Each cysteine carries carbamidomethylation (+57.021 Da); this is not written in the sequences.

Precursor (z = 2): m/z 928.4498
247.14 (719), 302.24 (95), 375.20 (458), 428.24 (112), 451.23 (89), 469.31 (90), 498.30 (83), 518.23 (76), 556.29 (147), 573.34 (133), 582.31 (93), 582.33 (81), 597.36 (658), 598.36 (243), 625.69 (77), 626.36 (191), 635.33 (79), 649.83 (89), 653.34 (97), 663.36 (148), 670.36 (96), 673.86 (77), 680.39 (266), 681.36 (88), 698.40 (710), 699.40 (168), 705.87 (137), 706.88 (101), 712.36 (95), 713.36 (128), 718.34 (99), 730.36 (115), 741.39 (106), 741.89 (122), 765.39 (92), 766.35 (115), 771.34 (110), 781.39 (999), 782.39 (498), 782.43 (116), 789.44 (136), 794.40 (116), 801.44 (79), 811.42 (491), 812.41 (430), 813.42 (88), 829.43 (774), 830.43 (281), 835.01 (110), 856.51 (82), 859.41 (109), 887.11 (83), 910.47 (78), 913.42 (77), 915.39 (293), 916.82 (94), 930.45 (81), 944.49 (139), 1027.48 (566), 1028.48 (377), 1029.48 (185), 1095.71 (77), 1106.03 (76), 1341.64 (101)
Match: QIQQVTMPAGQDLAQPM
ID confidence: very high
Modified residues: none
Intensity explained: 50%
Bonds covered: 8 of 16
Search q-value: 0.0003
Organism: Homo sapiens
Peptide ends: one end was not made by the enzyme
Ion assignments:
  247.14 y2
  375.20 y3
  428.24 y4-H2O
  498.30 b4
  597.36 b5
  598.36 b5 iso1
  670.36 a6
  680.39 b6-H2O
  698.40 b6
  699.40 b6 iso1
  801.44 a7
  811.42 b7-H2O
  829.43 b7
  830.43 b7 iso1
  859.41 y8
  913.42 y9-NH3
  930.45 y9
  1027.48 y10
  1028.48 y10 iso1
  1341.64 y13-NH3

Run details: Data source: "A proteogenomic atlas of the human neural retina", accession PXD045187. The biological material was derived from Homo sapiens. Sample details: material: neural retina; clinical group: healthy (no visual impairment). Enzyme used for proteolysis: chymotrypsin. MS instrument: timsTOF Pro 2. Fragment m/z values are accurate only to about 0.5.